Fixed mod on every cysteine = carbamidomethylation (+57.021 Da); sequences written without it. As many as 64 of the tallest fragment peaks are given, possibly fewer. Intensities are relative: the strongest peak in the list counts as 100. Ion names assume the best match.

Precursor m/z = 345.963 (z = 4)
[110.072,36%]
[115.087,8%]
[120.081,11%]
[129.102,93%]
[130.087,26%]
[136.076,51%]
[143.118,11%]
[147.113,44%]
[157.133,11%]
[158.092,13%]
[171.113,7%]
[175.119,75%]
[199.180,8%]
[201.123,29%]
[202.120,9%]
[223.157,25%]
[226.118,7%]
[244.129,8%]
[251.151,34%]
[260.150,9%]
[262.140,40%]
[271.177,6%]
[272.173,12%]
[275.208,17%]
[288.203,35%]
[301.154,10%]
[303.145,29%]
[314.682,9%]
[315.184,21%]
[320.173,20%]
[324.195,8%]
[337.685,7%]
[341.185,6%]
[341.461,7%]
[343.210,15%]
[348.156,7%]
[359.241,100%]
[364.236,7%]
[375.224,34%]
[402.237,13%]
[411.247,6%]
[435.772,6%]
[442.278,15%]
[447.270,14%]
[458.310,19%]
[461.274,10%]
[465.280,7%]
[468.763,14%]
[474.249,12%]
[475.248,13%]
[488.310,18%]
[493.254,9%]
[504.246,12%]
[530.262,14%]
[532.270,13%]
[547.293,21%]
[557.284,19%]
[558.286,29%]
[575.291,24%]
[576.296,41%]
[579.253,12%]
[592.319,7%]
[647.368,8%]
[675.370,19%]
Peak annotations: immonium H (110.072) | y1-H2O (129.102) | y1-NH3 (130.087) | y1 (147.113) | y4 2+ (223.157) | b2 (251.151) | y2 (275.208) | parent-H2O 4+ (341.461) | b3 (364.236) | y7 2+ (402.237) | b7 2+ (411.247) | b4-H2O (447.270) | b4 (465.280) | b8 2+ (468.763) | y6 (675.370)
Proposed peptide: HLLTLKDDAVKK (99%)
Mods: none | Calculated monoisotopic mass: 1379.8136 Da | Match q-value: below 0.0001 | Precursor neutral mass: 1379.823 Da

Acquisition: Sample species: Homo sapiens. Sample details: material: anti-Flag immunoprecipitate from whole-cell lysate; extract: Flag affinity pull-down, SDS-PAGE gel bands. Protein digestion was performed with trypsin. Instrument used: Q Exactive HF. Fragmentation used: HCD.